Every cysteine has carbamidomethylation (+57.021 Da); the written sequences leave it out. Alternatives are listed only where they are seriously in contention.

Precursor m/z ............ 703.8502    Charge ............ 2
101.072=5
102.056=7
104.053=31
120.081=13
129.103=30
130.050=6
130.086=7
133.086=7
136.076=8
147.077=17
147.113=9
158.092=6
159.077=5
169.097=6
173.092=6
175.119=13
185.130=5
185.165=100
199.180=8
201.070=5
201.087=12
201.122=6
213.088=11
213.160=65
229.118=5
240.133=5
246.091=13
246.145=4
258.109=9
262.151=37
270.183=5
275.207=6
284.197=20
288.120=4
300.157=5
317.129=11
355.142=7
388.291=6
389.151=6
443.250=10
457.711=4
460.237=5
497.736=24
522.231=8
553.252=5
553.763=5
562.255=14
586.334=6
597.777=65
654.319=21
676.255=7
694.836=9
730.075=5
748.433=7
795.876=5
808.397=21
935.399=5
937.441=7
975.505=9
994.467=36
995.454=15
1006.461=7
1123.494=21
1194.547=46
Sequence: VIAEGEGTKMESR - 0.99
Modifications: none
Precursor error: -0.9 ppm
Intensity explained: 67%
Bond coverage: 9 of 12
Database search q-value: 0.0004
Neutral mass: 1405.686 Da
Peaks accounted for:
ion	m/z
y1	175.12
y2	262.15
y4	522.23
y7	808.40
y8	937.44
y9	994.47
y9^2	497.74
y10	1123.49
y10^2	562.26
y11	1194.55
y11^2	597.78
y12^2	654.32
b2	213.16
b3	284.20
y1-NH3	158.09
y10-H2O^2	553.25
a2	185.17
precursor-H2O^2	694.84
internal GT	159.08
internal AE-CO	173.09
internal IA	185.13
internal AE	201.09
internal AEG	258.11
internal EGT	288.12
Imm-E	102.06
Imm-M	104.05

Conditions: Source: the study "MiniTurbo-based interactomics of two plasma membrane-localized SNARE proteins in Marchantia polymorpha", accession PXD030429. The sample derives from Marchantia polymorpha. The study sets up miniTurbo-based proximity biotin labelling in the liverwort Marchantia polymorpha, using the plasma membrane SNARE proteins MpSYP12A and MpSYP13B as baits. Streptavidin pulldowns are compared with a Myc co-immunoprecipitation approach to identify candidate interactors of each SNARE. Proteolysis was carried out with trypsin. Spectra were acquired by HCD fragmentation; the instrument was Q Exactive.